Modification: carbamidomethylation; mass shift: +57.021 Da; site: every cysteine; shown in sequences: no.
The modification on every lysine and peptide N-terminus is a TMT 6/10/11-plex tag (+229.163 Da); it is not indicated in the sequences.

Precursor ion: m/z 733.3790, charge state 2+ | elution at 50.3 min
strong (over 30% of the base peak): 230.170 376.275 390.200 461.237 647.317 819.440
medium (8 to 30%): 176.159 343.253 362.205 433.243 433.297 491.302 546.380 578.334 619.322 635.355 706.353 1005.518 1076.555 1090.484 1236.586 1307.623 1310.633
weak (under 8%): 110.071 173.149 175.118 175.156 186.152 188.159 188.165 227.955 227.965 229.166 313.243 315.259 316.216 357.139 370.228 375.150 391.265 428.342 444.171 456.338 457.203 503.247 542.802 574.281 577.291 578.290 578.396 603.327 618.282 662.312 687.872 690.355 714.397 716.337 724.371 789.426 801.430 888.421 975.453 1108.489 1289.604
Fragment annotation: 230.170 is cleaved tag | 357.139 is PGSD internal | 362.205 is a1 | 376.275 is y1 | 390.200 is b1 | 433.243 is a2 | 461.237 is b2 | 491.302 is y2 | 578.334 is y3 | 619.322 is a3 | 635.355 is y4 | 647.317 is b3 | 714.397 is y5-H2O | 716.337 is b4-H2O | 724.371 is precursor-H2O^2 | 801.430 is y6-H2O | 819.440 is y6 | 888.421 is b6 | 975.453 is b7 | 1005.518 is y7 | 1076.555 is y8 | 1090.484 is b8
Match: CAWSPGSDK
Probability: 0.99
Alternative assignments: n/a
PTMs: only the fixed ones | Bonds covered: 7 of 8 | From protein: U5 small nuclear ribonucleoprotein 40 kDa protein (Dmel\CG3436, Q9VPL0) | Location: 280-288 | Protein's organism: Drosophila melanogaster | Precursor neutral mass: 1464.743 Da | Residues the ladder does not order: S4-P5

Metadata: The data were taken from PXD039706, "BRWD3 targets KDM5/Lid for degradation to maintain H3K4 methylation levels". Source species: Drosophila melanogaster. Sample conditions: material: embryos; time: 18-24 h after egg laying; extract: anti-HA immunoprecipitation; mixed conditions: BRWD3-HA IP and Oregon-R control IP, 3 replicates each. The peptides result from digestion with trypsin. Measured on Orbitrap Fusion (HCD).